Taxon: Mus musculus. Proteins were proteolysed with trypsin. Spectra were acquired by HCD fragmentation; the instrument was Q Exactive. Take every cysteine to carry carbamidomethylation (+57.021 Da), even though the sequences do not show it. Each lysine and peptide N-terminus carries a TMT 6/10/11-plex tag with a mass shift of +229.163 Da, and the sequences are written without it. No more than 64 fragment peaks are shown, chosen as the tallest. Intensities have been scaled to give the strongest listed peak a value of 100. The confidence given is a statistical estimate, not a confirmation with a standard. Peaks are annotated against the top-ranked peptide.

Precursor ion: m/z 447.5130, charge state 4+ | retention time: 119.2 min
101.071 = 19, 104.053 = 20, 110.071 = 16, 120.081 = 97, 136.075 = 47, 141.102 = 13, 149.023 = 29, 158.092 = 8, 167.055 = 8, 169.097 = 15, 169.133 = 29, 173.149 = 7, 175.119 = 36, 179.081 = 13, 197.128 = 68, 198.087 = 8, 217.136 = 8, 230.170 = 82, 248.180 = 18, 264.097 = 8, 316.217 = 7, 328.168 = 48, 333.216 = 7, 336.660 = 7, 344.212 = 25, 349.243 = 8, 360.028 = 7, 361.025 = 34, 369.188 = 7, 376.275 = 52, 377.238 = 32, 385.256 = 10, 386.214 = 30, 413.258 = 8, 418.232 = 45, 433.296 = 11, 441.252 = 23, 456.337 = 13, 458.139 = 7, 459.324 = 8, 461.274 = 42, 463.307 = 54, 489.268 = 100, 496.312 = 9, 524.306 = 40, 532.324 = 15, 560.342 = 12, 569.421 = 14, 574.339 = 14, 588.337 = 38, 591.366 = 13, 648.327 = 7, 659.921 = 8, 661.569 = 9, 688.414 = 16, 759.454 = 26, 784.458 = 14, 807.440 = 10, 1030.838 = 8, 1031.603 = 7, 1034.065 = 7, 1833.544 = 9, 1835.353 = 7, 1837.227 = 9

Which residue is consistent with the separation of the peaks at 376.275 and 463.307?
Observed difference: 87.032. Matching residue: serine (S). Residue mass: 87.032.

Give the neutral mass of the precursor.
Applying (m/z − 1.00728) × 4 yields 1786.023 Da.

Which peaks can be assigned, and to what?
489.268 = b3, 230.170 = intact tag, 463.307 = y2, 376.275 = y1, 328.168 = internal-PVM, 418.232 = b2, 461.274 = a3, 588.337 = b4, 759.454 = y5, 441.252 = internal-PVMI, 104.053 = immonium M, 101.071 = immonium Q, 574.339 = y3-NH3, 784.458 = b6, 591.366 = y3, 560.342 = a4, 333.216 = a1

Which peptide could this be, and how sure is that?
1) MGAVPVMIPAQSK (99%)

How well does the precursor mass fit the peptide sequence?
From the calculated m/z, 447.5135, an error of -1.2 ppm follows.

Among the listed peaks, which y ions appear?
y1, y2, y3 and y5.